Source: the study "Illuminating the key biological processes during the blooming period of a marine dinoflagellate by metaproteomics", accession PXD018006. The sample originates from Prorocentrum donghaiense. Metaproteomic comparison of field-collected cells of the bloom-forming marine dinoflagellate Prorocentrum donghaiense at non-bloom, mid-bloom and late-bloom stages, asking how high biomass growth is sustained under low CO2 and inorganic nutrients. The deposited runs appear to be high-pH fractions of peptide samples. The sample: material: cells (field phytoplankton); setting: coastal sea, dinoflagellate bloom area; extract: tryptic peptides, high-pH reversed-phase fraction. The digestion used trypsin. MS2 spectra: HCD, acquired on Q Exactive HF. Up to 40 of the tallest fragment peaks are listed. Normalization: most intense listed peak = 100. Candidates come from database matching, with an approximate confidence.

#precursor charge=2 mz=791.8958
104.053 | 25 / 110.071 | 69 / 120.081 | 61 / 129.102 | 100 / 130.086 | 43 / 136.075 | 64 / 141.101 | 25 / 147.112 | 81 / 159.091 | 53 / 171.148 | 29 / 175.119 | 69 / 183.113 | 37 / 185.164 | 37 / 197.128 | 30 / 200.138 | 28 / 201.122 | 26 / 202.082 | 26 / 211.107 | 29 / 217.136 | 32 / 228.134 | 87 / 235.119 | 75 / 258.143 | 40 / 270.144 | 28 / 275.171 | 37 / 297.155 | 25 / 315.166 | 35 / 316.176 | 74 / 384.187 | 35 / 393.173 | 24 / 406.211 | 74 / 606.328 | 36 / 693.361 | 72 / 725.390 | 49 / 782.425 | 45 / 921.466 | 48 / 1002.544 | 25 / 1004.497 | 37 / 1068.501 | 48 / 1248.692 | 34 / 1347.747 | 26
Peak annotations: none made
Possible sequences: unknown
Neutral mass: 1581.777 Da